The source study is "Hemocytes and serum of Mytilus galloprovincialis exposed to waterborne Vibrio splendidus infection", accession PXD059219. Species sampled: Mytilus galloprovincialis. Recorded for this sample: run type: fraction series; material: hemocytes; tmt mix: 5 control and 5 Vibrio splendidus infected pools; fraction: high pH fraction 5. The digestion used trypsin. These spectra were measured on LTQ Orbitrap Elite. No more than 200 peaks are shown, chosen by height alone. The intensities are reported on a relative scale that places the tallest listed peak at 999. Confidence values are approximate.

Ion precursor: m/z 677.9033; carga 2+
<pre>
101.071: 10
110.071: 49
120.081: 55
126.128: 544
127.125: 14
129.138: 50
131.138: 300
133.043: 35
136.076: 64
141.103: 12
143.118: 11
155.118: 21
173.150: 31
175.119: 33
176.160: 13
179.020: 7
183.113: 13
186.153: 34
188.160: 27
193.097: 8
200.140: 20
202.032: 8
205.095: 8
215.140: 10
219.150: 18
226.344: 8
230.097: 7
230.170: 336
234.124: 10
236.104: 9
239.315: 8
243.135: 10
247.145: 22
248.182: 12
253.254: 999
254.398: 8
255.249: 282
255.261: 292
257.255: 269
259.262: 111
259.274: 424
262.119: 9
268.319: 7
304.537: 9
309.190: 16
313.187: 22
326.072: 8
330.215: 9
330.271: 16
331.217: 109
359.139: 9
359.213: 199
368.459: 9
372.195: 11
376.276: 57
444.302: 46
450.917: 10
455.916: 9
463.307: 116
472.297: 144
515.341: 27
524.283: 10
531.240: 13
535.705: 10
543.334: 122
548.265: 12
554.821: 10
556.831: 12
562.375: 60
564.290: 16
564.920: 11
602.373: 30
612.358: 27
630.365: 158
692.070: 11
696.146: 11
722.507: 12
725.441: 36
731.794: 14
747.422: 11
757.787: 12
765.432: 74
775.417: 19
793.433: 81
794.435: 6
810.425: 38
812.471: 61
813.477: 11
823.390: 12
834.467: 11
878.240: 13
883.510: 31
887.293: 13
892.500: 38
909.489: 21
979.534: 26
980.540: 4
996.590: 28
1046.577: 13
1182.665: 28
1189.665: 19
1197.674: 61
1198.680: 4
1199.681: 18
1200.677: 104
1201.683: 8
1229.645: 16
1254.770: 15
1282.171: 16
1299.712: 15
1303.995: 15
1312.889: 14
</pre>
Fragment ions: 126.128: reporter, 127.125: reporter, 129.138: reporter, 131.138: reporter, 136.076: imm. Y, 230.170: intact tag, 331.217: a1, 359.213: b1, 376.276: y1, 444.302: a2, 463.307: y2, 472.297: b2, 515.341: a3, 543.334: b3, 562.375: y3, 602.373: a4, 612.358: b4-H2O, 630.365: b4, 725.441: y4, 765.432: a5, 775.417: b5-H2O, 793.433: b5, 794.435: b5 isotope, 812.471: y5, 813.477: y5 isotope, 883.510: y6, 892.500: b6, 979.534: b7, 980.540: b7 isotope, 996.590: y7
What it could be:
1. (+229.16)-ELASYVSK(+229.16) (0.99)
PTMs: a TMT 6/10/11-plex tag on the N-terminus and a TMT 6/10/11-plex tag on K8; Theoretical neutral mass: 1353.7910 Da; Share of listed intensity explained: 44%; Bonds covered: 7 of 7; From protein: VWFA domain-containing protein (MGAL_10B085500, A0A8B6GSG4); Position in protein: 274-281; Measured neutral mass: 1353.792 Da